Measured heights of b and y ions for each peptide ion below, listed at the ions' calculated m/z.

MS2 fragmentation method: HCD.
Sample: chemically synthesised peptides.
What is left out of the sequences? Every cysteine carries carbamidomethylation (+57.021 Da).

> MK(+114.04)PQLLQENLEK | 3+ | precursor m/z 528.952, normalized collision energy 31
[147.113:150] y1
[276.155:90] y2
[300.152:70] b4^2+
[356.694:150] b5^2+
[374.186:200] b2
[380.695:40] y6^2+
[389.239:60] y3
[413.236:30] b6^2+
[437.237:80] y7^2+
[503.282:170] y4
[599.297:410] b4
[606.335:150] y10^2+
[632.325:440] y5
[712.381:699] b5
[760.384:999] y6
[825.465:80] b6
[873.468:300] y7
[986.552:80] y8

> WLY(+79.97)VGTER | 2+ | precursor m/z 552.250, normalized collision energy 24
[175.119:40] y1
[300.171:260] b2
[304.162:20] y2
[405.209:20] y3
[459.210:80] y7^2+
[462.231:210] y4
[543.200:130] b3
[561.299:280] y5
[642.269:60] b4
[804.329:999] y6
[917.413:300] y7

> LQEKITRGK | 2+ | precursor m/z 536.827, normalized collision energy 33
[147.113:330] y1
[242.150:340] b2
[371.193:130] b3
[416.256:110] y7^2+
[461.283:220] y4
[480.285:200] y8^2+
[574.367:430] y5
[612.372:60] b5
[702.462:410] y6
[831.505:999] y7
[959.563:70] y8

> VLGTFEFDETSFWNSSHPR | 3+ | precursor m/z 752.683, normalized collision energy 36
[175.119:500] y1
[213.160:589] b2
[270.181:170] b3
[272.172:999] y2
[409.231:320] y3
[496.263:240] y4
[583.295:519] y5
[697.338:959] y6
[805.355:80] y13^2+
[883.417:959] y7
[1030.485:569] y8
[1117.517:659] y9
[1218.565:579] y10
[1347.608:310] y11
[1462.635:350] y12
[1609.703:100] y13